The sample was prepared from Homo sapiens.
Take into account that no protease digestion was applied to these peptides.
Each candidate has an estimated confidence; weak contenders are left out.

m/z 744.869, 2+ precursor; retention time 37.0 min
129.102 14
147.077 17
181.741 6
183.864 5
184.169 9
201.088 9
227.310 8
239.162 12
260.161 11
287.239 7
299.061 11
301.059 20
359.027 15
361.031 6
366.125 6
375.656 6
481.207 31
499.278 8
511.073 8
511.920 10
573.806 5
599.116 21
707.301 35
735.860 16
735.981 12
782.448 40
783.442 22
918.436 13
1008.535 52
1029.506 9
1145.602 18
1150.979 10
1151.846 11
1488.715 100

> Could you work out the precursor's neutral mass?
Subtract 1.00728 from the m/z and multiply the result by 2: 1487.723 Da.

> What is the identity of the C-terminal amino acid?
Glutamine (Q)

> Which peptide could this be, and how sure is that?
#1 [Acetyl]-ATEHPEPPKAELQ, probability 99%

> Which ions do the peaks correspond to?
147.077 y(1); 260.161 y(2); 481.207 b(4); 707.301 b(6); 735.860 prec-H2O++; 782.448 y(7); 1008.535 y(9); 1029.506 b(9); 1145.602 y(10)